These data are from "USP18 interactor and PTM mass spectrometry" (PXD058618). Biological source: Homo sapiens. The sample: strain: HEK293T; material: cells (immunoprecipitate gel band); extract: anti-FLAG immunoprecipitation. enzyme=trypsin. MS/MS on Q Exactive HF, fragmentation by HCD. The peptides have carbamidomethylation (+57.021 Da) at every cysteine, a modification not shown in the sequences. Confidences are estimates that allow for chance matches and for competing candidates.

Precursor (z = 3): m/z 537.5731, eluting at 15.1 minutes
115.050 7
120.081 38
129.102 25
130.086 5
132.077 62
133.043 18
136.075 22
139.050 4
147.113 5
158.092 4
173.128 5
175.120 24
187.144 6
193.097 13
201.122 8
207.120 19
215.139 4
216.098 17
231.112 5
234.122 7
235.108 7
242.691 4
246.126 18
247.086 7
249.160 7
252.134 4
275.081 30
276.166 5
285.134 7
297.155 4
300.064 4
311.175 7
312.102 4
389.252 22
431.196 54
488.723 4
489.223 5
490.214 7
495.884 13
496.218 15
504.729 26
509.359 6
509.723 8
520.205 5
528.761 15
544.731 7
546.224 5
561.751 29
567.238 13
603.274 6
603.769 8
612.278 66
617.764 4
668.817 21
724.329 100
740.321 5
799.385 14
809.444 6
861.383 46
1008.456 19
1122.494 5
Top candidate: NCLTNFHGM(diox)DLTR, 0.85
Modifications: dioxidation on M9; Molecular formula: C65H103N21O23S2; Precursor mass error: -0.1 ppm; Intensity explained: 62%; Bonds covered: 9 of 12; From protein: Small ribosomal subunit protein eS1 (RPS3A, P61247); Residues: 95-107; Taxon: Homo sapiens; Measured neutral mass: 1609.697 Da; Order not fixed by the main ion series: N1-C2, G8-D10
Marked peaks: 120.081 [Imm-F]; 133.043 [Imm-C(cam)]; 158.092 [y1-NH3]; 175.120 [y1]; 187.144 [int. LT-CO]; 215.139 [int. LT]; 216.098 [int. TN]; 247.086 [a2]; 275.081 [b2]; 276.166 [y2]; 285.134 [int. FH]; 389.252 [y3]; 431.196 [y7(2+)]; 496.218 [y8-NH3(2+)]; 504.729 [y8(2+)]; 561.751 [y9(2+)]; 603.274 [y10-H2O(2+)]; 603.769 [y10-NH3(2+)]; 612.278 [y10(2+)]; 668.817 [y11(2+)]; 724.329 [y6]; 740.321 [y12-NH3(2+)]; 861.383 [y7]; 1008.456 [y8]; 1122.494 [y9]